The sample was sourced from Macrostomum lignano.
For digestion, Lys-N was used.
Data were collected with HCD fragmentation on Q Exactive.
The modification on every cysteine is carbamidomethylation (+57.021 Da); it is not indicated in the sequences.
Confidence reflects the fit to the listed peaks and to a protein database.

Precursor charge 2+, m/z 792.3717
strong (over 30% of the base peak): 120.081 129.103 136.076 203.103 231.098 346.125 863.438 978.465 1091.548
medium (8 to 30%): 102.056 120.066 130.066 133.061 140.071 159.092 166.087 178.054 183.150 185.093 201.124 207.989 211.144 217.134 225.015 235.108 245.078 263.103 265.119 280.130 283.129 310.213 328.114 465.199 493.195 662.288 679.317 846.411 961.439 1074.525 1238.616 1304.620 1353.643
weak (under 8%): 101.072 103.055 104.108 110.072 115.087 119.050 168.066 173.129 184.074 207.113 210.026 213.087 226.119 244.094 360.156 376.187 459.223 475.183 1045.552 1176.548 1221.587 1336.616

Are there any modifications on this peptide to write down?
No, none.

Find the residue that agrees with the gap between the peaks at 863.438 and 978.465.
Subtraction gives 115.027, which matches the residue mass of aspartate (D) (115.027).

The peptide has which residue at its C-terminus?
Asparagine (N)

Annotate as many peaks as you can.
y1 at 133.06; y2 at 280.13; y5 at 679.32; y7 at 863.44; y8 at 978.47; y9 at 1091.55; y10 at 1238.62; y11 at 1353.64; b2 at 231.10; b3 at 346.13; b4 at 493.20; b10 at 1176.55; b11 at 1304.62; y2-17 at 263.10; y5-17 at 662.29; y7-17 at 846.41; y8-17 at 961.44; y9-17 at 1074.53; y10-17 at 1221.59; y11-17 at 1336.62; b2-18 at 213.09; b3-18 at 328.11; b4-18 at 475.18; a2 at 203.10; a4 at 465.20; DQ internal at 244.09; ED internal at 245.08; DFL internal at 376.19; imm Q at 101.07; imm E at 102.06; imm F at 120.08

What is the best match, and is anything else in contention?
1) TEDFLDAIRDQFN [near certain]

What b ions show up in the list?
b2, b3, b4, b10 and b11.

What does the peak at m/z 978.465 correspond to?
m/z 978.465 is due to y8, that is, the last 8 residues (DAIRDQFN), charge 1+.